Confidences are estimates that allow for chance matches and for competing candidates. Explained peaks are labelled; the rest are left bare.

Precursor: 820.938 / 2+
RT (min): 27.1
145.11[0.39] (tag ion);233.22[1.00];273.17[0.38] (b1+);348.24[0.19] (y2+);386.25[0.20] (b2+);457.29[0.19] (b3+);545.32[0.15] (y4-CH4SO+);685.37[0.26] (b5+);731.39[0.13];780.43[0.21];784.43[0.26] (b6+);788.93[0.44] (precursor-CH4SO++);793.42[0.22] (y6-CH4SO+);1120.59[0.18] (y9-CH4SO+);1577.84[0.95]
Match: [iTRAQ4plex]-QIANNVFTNM[Oxidation]GK[iTRAQ4plex] (almost certain, 99%)
Modified residues: an iTRAQ 4-plex tag on the N-terminus, oxidation on M10 and an iTRAQ 4-plex tag on K12
Formula: C65[13C]6H117N19[15N]2O21S
Share of listed intensity explained: 55%
Cleavages seen: 6 of 11
Neutral mass: 1639.861 Da
Order not shown by the fragments: F7-M10, G11-K12

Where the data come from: The study's record names Triticum aestivum and Triticum turgidum subsp. durum. Recorded for this sample: material: wholemeal flour (grain); extract: total extractable protein (50% 1-propanol, Tris-HCl, DTT), tryptic peptides; itraq mix: control cultivar (114, 116) and ATI-silenced line (115, 117). Digestion protease: trypsin. Data were collected on Q Exactive HF.